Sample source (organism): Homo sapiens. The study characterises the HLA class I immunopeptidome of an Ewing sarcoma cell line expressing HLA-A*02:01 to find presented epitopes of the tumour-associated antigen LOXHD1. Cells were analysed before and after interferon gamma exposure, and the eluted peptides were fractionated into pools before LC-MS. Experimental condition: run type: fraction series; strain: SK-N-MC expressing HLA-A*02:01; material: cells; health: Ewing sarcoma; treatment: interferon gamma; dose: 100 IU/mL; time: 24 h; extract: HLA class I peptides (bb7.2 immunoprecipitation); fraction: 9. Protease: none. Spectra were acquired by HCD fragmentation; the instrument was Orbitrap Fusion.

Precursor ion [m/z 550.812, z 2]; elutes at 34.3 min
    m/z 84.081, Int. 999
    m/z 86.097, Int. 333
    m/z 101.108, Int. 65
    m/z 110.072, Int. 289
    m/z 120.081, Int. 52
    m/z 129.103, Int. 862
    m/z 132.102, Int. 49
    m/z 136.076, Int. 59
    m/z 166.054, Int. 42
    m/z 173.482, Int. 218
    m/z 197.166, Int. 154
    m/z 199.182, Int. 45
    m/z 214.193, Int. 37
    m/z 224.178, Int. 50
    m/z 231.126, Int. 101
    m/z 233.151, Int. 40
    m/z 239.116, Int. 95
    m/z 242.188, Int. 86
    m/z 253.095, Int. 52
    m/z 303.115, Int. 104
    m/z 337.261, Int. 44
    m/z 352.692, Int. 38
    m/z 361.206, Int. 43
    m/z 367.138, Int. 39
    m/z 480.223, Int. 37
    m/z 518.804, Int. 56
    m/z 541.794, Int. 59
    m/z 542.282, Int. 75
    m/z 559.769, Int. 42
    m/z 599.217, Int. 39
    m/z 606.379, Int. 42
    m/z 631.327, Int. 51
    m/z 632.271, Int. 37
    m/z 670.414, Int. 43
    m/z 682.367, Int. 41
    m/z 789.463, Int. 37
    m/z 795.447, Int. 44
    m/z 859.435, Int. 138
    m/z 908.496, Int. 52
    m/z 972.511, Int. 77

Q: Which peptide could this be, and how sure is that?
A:
1) KLLDSLKHM[+15.9949]	99%

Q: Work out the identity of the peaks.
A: 84.08 [immonium K-NH3], 86.10 [immonium L/I], 110.07 [immonium H], 859.44 [y7], 303.12 [y2], 239.12 [y2-CH4SO], 242.19 [b2], 972.51 [y8], 101.11 [a1], 631.33 [y5], 224.18 [b2-H2O], 337.26 [b3-H2O], 670.41 [b6], 166.05 [y1], 214.19 [a2]